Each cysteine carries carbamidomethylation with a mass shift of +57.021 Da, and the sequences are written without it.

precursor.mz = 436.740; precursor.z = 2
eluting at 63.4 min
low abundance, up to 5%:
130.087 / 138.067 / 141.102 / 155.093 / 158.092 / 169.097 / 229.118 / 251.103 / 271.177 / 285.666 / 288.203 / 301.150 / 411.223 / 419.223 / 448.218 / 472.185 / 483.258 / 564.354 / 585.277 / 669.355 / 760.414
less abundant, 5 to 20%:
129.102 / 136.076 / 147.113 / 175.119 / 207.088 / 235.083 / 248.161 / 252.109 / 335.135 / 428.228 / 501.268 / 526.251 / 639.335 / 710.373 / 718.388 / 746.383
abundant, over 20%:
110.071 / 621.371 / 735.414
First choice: HNGYILR (confident)
Formula: C39H61N13O10; Intensity explained: 71%; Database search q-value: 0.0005
Marked peaks:
* 110.071 = Imm-H
* 136.076 = Imm-Y
* 158.092 = y1-NH3
* 175.119 = y1
* 235.083 = b2-NH3
* 252.109 = b2
* 271.177 = y2-NH3
* 288.203 = y2
* 335.135 = int NGY
* 428.228 = precursor-NH3²⁺
* 448.218 = int NGYI
* 564.354 = y4
* 585.277 = b5
* 621.371 = y5
* 718.388 = y6-NH3
* 735.414 = y6

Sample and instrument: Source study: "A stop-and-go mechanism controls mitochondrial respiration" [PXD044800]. Sample origin: Saccharomyces cerevisiae. The sample: material: mitochondria. Enzymatic digestion was performed using trypsin. What were the spectra measured on? Orbitrap Exploris 480.